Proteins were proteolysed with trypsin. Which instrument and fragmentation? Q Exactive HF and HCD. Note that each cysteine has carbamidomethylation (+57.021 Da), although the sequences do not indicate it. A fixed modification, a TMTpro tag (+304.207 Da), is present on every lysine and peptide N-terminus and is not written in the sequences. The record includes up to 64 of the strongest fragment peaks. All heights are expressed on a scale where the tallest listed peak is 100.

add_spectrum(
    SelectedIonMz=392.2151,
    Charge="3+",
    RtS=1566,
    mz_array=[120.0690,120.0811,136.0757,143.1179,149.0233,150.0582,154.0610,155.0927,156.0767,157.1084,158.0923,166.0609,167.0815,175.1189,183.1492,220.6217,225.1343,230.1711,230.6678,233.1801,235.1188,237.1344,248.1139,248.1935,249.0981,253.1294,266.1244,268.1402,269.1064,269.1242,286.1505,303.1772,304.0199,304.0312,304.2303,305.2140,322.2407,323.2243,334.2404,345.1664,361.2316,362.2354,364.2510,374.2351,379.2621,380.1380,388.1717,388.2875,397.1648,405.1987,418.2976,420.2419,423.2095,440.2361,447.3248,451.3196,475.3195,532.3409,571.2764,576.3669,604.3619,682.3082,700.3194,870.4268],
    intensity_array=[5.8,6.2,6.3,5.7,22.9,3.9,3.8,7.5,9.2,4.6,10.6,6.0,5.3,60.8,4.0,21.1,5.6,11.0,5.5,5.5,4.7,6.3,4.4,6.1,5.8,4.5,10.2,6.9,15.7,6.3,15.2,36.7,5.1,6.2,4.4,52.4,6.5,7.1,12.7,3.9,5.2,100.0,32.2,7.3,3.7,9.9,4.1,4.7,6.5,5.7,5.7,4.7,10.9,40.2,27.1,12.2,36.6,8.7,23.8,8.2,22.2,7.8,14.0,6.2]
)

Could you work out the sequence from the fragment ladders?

Precursor at m/z 392.2151 and 3+, hence neutral mass 1173.623 Da.

y ladder, read from the C-terminal end, beginning with water plus a proton (19.018):
y1 175.1189: +156.1011 = R
y2 303.1772: +128.0583 = Q
y3 440.2361: +137.0589 = H
y4 571.2764: +131.0403 = M
y5 700.3194: +129.0430 = E
What remains between the final y ion and the whole peptide (MH+)? 474.31 = a gap that could be A + V, or G + L/I, after taking off the terminal +304.21

The b ladder begins at 1.007 (a proton) and is read from the N-terminus:
b1 362.2354: +361.2281 = G with the terminal +304.21
b2 475.3195: +113.0841 = L/I
b3 604.3619: +129.0424 = E

GIEMHQR, calculated mass 1173.625 Da, is the peptide that was matched. The masses do not tell L from I, so that choice is not read from the ladders.

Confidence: 99%
Annotation:
362.2354 b1
175.1189 y1
305.2140 intact tag
440.2361 y3
303.1772 y2
475.3195 b2
447.3248 a2
571.2764 y4
604.3619 b3
220.6217 y3²⁺
269.1064 internal-MH
286.1505 y2-NH3
700.3194 y5
334.2404 a1
423.2095 y3-NH3
158.0923 y1-NH3
266.1244 internal-HQ
576.3669 a3
682.3082 y5-H2O
397.1648 internal-MHQ
157.1084 y1-H2O